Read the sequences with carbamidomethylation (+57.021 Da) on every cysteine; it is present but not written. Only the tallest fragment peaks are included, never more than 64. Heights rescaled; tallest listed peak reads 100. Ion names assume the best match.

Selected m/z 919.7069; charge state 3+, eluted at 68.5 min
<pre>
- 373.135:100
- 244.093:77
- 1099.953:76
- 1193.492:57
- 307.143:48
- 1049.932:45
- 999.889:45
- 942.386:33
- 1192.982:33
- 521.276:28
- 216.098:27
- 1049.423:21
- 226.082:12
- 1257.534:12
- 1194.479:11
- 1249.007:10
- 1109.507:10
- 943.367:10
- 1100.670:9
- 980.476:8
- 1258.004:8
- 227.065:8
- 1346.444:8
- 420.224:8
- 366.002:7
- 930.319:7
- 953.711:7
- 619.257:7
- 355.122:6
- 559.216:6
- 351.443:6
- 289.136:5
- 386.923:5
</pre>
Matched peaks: 216.098 (a2), 226.082 (b2-H2O), 227.065 (b2-NH3), 244.093 (b2), 307.143 (y2), 355.122 (b3-H2O), 373.135 (b3), 420.224 (y3), 521.276 (y4), 559.216 (b4), 942.386 (y15++), 943.367 (b8-H2O), 999.889 (y16++), 1049.423 (y17++), 1049.932 (y17++ M+1), 1099.953 (y18++), 1109.507 (y9), 1192.982 (y19++), 1193.492 (y19++ M+1), 1249.007 (y20-NH3++)
Best match: NEEWTVDSCTECHCQNSVTICK
Confidence: 90%
Alternatives: none found
Modifications: only the fixed ones
Monoisotopic mass: 2756.0935 Da
Error: +2.0 ppm
Share of listed intensity explained: 87%
Backbone bonds with an ion: 10 of 21
Source protein: Thrombospondin-1 (THBS1, P07996)
Location: 328-349
Protein's organism: Homo sapiens
Residues whose order the peaks leave open: N1-E2, S8-H13, C14-V18, C21-K22

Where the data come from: Organism(s): Homo sapiens. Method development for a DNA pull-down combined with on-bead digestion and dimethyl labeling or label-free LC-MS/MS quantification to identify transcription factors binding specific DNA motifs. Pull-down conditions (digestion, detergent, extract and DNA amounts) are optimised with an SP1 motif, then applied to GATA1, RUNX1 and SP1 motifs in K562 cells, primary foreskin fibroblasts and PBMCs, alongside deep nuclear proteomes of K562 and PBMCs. Experimental condition: material: peripheral blood mononuclear cell nuclear extract; treatment: none (nuclear proteome); extract: nuclear extract, FASP digest; method: label-free, SAX fractionation; fraction: SAX pH 4. Fragmentation technique: HCD.